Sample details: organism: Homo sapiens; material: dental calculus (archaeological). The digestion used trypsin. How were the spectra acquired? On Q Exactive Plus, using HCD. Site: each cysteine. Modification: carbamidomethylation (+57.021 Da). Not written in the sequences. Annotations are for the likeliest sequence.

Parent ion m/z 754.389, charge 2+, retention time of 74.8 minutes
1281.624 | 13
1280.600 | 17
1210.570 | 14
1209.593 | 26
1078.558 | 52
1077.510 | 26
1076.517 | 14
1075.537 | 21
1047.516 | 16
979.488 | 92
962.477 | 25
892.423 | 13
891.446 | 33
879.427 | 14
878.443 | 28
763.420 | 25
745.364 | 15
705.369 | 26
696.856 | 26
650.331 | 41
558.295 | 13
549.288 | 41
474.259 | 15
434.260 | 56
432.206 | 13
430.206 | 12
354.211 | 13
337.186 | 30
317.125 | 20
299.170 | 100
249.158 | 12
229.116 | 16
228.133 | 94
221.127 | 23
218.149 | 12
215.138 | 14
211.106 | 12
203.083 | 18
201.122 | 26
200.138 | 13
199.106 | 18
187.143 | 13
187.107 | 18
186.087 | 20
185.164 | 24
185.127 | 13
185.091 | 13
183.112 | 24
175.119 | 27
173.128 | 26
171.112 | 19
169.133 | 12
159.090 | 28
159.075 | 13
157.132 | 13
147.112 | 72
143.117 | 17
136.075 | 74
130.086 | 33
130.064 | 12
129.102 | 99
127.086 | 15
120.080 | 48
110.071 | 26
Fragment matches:
mz,ion
147.112,y1
434.260,y4
549.288,y5
650.331,y6
763.420,y7
878.443,y8
979.488,y9
1078.558,y10
1209.593,y11
228.133,b2
299.170,b3
430.206,b4
129.102,y1-H2O
130.086,y1-NH3
211.106,b2-NH3
200.138,a2
173.128,int VT-CO
183.112,int VT-H2O
186.087,int NA
187.143,int IT-CO
201.122,int VT
203.083,int AM
215.138,int IT
229.116,int DI
317.125,int NAM
Proposed sequence: LNAMVTDITDSTVK
Conf.: confident
Other contenders: none
Modifications: none; Theoretical neutral mass: 1506.7600 Da; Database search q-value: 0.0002; Observed mass: 1506.763 Da; Stretches of unproven order: L1-N2, S11-V13